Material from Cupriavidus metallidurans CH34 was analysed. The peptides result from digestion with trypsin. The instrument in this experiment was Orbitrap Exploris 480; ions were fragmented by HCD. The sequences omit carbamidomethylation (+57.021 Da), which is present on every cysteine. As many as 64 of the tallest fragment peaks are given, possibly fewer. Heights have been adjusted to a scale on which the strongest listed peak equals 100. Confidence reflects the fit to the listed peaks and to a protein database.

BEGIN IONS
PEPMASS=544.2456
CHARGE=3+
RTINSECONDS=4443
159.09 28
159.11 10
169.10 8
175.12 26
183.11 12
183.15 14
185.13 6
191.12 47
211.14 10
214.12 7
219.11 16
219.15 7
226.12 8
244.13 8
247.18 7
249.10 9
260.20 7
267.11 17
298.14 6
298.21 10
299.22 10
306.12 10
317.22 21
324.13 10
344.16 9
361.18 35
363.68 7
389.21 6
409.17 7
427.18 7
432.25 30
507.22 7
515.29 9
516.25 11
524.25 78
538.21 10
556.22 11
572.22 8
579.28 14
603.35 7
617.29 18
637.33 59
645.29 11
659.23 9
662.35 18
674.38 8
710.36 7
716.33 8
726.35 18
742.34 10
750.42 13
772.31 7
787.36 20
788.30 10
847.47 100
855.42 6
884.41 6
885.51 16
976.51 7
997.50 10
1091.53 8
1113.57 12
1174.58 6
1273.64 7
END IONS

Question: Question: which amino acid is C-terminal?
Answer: The residue is lysine (K).

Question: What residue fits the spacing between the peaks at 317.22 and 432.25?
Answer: The spacing comes out at 115.03. That corresponds to asparagine (N) with deamidation, residue mass 115.03.

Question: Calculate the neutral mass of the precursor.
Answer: Evaluating 3 × (m/z − 1.00728) gives 1629.715 Da.

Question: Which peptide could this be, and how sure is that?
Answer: EHGMTYSVFM[+15.9949]N[+0.9840]GLK, almost certain

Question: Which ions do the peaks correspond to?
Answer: 159.11 y3(2+), 249.10 b2-H2O, 260.20 y2, 267.11 b2, 306.12 b3-H2O, 317.22 y3, 324.13 b3, 363.68 y6(2+), 432.25 y4, 515.29 y5-CH4SO, 538.21 b5-H2O, 556.22 b5, 579.28 y5, 662.35 y6-CH4SO, 726.35 y6, 742.34 y13-H2O(2+), 788.30 b7-H2O

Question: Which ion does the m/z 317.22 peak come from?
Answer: The peak at m/z 317.22 belongs to y3, i.e. the last 3 residues (GLK), charge 1+.